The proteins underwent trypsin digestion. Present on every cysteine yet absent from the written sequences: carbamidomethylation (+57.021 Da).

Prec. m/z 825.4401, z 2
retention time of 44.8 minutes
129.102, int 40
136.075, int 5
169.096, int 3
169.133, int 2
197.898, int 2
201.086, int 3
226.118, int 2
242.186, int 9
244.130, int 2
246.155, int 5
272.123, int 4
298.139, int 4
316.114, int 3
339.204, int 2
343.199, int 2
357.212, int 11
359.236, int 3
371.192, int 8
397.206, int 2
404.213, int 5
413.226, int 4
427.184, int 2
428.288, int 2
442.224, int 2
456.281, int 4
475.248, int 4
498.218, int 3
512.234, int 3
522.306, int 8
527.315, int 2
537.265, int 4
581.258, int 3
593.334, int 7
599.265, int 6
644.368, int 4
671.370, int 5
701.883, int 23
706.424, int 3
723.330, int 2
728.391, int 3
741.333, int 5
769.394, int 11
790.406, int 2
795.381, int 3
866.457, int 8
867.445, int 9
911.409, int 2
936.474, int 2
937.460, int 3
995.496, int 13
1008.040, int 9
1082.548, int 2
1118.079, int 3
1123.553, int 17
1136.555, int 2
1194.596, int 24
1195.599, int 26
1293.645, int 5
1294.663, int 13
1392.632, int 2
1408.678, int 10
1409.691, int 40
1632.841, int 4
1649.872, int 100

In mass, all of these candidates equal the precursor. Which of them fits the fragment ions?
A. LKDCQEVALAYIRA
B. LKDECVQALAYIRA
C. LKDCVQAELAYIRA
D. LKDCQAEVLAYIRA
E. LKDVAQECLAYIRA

E, i.e. LKDVAQECLAYIRA. Matched b and y ions stand at 9 for A, 9 for B, 9 for C, 9 for D and 15 for E.

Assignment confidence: 99%
Marked peaks: 136.075 -> imm Y; 242.186 -> b2; 246.155 -> y2; 339.204 -> b3-H2O; 343.199 -> int. KDV; 357.212 -> b3; 359.236 -> y3; 428.288 -> a4; 456.281 -> b4; 522.306 -> y4; 527.315 -> b5; 593.334 -> y5; 706.424 -> y6; 866.457 -> y7; 995.496 -> y8; 1123.553 -> y9; 1194.596 -> y10; 1195.599 -> y10 isotope; 1293.645 -> y11; 1408.678 -> y12; 1649.872 -> precursor